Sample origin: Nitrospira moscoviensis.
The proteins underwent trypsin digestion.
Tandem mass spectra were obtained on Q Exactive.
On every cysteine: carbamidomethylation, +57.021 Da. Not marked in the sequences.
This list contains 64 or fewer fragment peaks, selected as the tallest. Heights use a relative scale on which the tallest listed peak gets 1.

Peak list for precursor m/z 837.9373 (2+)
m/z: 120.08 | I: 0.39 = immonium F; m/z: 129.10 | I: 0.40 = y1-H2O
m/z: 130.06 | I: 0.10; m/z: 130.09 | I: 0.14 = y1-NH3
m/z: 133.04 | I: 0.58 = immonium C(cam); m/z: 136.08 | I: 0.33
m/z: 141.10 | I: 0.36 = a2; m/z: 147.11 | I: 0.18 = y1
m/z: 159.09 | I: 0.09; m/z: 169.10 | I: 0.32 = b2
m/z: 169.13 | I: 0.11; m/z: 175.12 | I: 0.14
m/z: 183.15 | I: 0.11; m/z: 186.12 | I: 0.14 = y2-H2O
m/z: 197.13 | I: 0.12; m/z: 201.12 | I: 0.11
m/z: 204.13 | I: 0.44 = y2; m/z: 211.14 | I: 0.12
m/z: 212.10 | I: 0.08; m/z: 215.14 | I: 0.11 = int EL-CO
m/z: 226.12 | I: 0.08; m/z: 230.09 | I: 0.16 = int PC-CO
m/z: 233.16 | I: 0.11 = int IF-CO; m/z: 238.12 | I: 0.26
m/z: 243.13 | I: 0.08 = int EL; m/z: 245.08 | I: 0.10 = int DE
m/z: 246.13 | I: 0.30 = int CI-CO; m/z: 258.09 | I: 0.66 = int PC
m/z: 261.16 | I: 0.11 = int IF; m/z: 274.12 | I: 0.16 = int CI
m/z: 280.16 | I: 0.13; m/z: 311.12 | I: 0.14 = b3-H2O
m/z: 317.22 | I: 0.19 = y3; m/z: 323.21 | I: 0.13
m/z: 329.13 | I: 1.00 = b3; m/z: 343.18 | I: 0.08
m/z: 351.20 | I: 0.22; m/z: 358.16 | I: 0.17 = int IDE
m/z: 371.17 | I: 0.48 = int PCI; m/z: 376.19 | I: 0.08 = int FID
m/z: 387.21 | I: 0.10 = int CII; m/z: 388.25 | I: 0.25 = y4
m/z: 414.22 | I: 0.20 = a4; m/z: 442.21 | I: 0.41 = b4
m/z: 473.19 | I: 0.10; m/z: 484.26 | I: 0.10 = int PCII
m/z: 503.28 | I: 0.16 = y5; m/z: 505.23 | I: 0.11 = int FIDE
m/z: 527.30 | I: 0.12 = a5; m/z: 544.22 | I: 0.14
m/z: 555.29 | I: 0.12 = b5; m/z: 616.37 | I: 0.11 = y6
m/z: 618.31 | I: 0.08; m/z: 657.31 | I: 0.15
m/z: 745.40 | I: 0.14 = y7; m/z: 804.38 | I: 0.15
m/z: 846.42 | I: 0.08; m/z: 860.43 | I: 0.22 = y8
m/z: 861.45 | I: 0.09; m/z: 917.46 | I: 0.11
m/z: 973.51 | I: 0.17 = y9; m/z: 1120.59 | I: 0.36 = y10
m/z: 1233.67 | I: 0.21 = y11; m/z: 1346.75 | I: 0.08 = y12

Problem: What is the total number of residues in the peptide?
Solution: Residue count: 15.

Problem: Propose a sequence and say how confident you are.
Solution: APCIIFIDELDALGK
Estimated confidence: firm, 99%